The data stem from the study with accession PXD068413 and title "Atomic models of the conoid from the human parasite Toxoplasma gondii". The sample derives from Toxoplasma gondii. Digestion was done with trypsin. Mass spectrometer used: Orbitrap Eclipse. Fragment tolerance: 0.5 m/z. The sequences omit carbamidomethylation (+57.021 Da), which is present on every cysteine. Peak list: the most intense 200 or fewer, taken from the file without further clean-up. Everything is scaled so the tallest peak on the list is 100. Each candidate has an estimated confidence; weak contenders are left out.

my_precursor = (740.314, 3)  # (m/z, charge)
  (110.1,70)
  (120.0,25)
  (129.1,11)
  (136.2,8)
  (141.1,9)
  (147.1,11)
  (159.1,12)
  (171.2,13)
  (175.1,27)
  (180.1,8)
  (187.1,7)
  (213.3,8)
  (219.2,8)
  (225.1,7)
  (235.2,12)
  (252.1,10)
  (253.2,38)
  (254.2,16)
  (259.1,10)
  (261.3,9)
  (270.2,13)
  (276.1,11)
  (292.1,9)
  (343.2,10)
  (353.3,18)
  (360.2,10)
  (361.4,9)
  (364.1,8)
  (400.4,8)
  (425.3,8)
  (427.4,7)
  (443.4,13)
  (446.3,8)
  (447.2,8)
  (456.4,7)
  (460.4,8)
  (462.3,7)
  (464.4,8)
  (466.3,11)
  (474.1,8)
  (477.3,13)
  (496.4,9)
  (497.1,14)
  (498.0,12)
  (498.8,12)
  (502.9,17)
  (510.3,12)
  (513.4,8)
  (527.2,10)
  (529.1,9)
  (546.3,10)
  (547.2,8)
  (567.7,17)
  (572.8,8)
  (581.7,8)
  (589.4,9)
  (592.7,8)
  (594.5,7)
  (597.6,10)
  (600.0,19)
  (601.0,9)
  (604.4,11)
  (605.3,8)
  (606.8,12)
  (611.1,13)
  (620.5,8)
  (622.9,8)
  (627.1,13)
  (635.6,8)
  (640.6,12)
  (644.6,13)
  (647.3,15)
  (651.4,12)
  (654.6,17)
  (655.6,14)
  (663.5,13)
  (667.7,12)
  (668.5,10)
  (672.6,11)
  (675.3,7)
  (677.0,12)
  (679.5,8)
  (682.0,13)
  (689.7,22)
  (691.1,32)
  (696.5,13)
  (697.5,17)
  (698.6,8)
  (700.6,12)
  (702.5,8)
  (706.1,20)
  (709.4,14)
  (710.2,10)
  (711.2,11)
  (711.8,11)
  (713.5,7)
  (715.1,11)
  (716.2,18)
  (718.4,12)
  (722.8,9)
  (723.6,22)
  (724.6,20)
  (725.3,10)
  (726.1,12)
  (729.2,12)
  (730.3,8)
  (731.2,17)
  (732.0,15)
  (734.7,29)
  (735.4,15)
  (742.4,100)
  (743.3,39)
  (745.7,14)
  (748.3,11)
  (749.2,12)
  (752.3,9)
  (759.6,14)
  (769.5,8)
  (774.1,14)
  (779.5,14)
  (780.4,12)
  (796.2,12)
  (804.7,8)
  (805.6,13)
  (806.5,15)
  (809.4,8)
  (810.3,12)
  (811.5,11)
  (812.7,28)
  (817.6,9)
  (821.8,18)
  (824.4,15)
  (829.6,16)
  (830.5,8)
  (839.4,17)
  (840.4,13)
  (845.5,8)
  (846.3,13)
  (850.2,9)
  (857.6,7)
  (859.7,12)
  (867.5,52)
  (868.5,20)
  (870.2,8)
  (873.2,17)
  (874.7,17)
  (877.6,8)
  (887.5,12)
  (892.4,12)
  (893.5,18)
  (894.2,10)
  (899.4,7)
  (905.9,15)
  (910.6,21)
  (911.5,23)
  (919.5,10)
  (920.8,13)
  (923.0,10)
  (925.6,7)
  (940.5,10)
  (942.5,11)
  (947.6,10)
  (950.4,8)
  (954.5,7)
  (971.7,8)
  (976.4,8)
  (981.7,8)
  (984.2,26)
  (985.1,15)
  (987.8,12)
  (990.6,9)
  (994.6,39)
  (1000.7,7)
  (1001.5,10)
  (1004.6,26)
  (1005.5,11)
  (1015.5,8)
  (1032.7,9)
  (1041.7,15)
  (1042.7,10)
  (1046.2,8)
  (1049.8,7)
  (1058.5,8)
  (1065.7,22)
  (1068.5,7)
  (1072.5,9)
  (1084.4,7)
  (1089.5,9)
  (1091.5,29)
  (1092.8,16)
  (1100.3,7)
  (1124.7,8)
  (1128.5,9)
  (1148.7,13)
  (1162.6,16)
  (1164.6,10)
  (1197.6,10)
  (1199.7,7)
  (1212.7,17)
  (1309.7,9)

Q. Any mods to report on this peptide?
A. Nope.

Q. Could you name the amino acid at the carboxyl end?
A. Arginine (R).

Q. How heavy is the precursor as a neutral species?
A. 2217.920 Da. Working: subtract the proton mass 1.00728 from the m/z, then multiply by 3.

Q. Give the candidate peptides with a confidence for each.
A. HDEGATLDAFASHGLCCSDR
P(correct): 99%

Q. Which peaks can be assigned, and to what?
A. 697.5 y5, 810.3 y6, 867.5 y7, 1004.6 y8, 1091.5 y9, 1162.6 y10, 1309.7 y11, 691.1 y12(2+), 919.5 y17(2+), 984.2 y18(2+), 1041.7 y19(2+), 253.2 b2, 510.3 b5, 839.4 b8, 910.6 b9, 1128.5 b11, 677.0 b13(2+), 110.1 imm H, 698.6 y5 M+1, 868.5 y7 M+1, 1005.5 y8 M+1

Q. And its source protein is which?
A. Ser/Thr phosphatase family protein (TGME49_297650, S8GJY7), residues 116 to 135.